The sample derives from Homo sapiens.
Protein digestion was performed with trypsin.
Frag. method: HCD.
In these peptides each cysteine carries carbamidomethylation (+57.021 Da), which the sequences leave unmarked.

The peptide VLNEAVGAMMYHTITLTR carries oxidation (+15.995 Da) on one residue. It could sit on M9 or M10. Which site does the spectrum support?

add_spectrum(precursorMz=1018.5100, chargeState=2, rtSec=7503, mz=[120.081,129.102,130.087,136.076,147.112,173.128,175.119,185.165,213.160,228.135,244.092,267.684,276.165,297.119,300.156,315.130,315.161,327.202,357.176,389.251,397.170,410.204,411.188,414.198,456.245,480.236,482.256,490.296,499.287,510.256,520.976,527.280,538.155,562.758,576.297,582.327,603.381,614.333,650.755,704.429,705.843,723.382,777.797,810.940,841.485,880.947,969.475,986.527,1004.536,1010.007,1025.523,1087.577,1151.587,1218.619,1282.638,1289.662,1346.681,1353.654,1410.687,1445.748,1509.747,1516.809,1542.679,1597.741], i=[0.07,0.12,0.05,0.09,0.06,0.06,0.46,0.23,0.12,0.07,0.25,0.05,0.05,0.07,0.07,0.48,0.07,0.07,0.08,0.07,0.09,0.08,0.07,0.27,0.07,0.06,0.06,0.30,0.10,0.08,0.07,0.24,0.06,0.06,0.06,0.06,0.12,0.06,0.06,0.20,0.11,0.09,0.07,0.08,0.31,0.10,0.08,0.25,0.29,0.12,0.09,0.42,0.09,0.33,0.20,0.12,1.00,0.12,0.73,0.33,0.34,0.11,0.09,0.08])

On the basis of y9(2+) at 576.297 and y9 at 1151.587, the site that fits is M10, not M9. The site turns out to be M10: VLNEAVGAMM(+15.99)YHTITLTR.

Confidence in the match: very high, 99%
Ions assigned:
ion	m/z
y12-64	1346.681
y12	1410.687
NEA internal	315.130
y1	175.119
y13	1509.747
y13-64	1445.748
y7	841.485
y4	490.296
y8	1004.536
NEAV internal	414.198
NE internal	244.092
y8-18	986.527
b5	527.280
a2	185.165
y6	704.429
y10	1282.638
b2	213.160
y11-64	1289.662
y5	603.381
y11	1353.654
p-17(2+)	1010.007
y12(2+)	705.843
b16(2+)	880.947
a5	499.287
immonium Y	136.076
y9	1151.587
LNE internal	357.176
b5-17	510.256
EAV internal	300.156
b4	456.245
b3	327.202
NEA-18 internal	297.119
y3	389.251
LN internal	228.135
y9(2+)	576.297
y2	276.165